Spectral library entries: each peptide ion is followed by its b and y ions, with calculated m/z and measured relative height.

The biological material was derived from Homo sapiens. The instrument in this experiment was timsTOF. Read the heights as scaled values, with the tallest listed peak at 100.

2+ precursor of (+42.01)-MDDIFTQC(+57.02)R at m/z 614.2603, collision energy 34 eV
289.085 47 b2+
335.150 37 y2+
404.112 41 b3+
463.208 25 y3+
517.196 25 b4+
564.256 53 y4+
664.265 17 b5+
711.324 100 y5+
824.408 34 y6+
939.435 25 y7+
1054.462 37 y8+

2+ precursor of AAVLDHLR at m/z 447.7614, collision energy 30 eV
288.203 66 y2+
425.262 100 y3+
540.289 63 y4+
653.373 100 y5+
720.404 18 b7+
752.441 46 y6+
823.478 14 y7+

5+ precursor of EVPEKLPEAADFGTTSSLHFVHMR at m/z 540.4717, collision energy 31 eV
413.711 48 y6++
443.218 51 y3+
470.253 47 y7++
513.769 26 y8++
542.287 44 y4+
557.285 70 y9++
583.309 38 b5+
607.809 100 y10++
658.332 70 y11++
689.355 42 y5+
742.867 54 b14++
826.414 39 y6+
853.409 51 y15++
953.449 7 y17++
1026.530 34 y8+
1113.562 52 y9+

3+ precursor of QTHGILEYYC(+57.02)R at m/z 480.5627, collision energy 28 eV
335.150 19 y2+
367.172 14 b3+
424.194 20 b4+
498.213 100 y3+
537.278 17 b5+
605.787 20 y9++
650.362 19 b6+
661.276 34 y4+
779.405 14 b7+
790.319 13 y5+
903.403 6 y6+
942.468 22 b8+
1016.487 2 y7+

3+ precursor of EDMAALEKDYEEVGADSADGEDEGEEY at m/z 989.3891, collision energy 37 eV
182.081 100 y1+
311.124 43 y2+
447.154 22 b4+
518.192 24 b5+
626.230 62 y5+
631.276 11 b6+
648.277 54 b11++
712.798 43 b12++
741.257 11 y6+
760.318 29 b7+
762.332 47 b13++
790.843 51 b14++
826.361 44 b15++
870.300 22 y7+
883.875 57 b16++
927.321 19 y8+
927.391 28 b17++
962.909 53 b18++
1020.423 31 b19++
1042.348 23 y9+
1113.455 46 b21++
1224.988 28 y22++
1235.490 36 b23++
1296.025 28 y24++
1315.444 31 y12+
1424.589 15 b12+
1443.503 17 y14+
1580.678 39 b14+

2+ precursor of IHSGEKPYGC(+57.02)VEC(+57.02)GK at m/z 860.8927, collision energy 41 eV
251.150 92 b2+
338.182 70 b3+
364.165 34 y3+
493.208 67 y4+
524.246 72 b5+
592.276 55 y5+
652.341 100 b6+
752.307 53 y6+
912.457 55 b8+
1069.444 56 y9+
1129.510 18 b10+
1197.539 53 y10+
1383.603 92 y12+
1470.635 28 y13+